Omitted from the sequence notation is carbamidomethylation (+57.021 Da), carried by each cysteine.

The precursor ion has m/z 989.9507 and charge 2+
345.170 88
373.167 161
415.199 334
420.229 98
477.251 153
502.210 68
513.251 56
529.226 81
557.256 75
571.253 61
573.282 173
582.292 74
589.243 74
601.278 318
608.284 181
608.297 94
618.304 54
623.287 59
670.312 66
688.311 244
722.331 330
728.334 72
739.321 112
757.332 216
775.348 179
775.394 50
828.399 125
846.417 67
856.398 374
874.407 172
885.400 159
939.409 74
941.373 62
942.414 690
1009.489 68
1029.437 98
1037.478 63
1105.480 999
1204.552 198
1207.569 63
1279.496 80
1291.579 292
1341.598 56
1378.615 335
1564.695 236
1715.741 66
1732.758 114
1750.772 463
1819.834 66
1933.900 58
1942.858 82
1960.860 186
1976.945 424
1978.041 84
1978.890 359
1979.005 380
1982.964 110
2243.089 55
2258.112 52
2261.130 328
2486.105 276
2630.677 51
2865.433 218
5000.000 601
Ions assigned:
420.229  y3 +CLK
477.251  y4 +G
608.284  y5 +M
722.331  y6 +N
885.400  y7 +Y
942.414  y8 +G
1105.480  y9 +Y
1204.552  y10 +V
1291.579  y11 +S
1378.615  y12 +S
1564.695  y13 +W
1750.772  y14 +W
415.199  b3 +VEW
601.278  b4 +W
688.311  b5 +S
775.348  b6 +S
874.407  b7 +V
1037.478  b8 +Y
1732.758  y14-H2O
757.332  b6-H2O
856.398  b7-H2O
573.282  a4
846.417  a7
1978.890  precursor
345.170  int(WW-CO)
373.167  int(WW)
502.210  int(EWW)
589.243  int(EWWS)
What it could be:
1. VEWWSSVYGYNMGCLK (prob. 99%)
Chemical formula: C91H127N21O25S2 | Theoretical neutral mass: 1977.8753 Da | Precursor mass error: +5.8 ppm | Explained intensity: 61% | Bonds covered: 12 of 15 | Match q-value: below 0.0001 | Neutral mass: 1977.887 Da | Residues whose order the peaks leave open: V1-E2, C14-K16

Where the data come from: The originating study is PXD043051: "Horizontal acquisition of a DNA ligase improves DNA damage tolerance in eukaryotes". Organism(s): Adineta vaga. Recorded for this sample: material: whole animal soluble protein extract. Proteolysis was carried out with trypsin. Acquisition instrument: timsTOF Pro.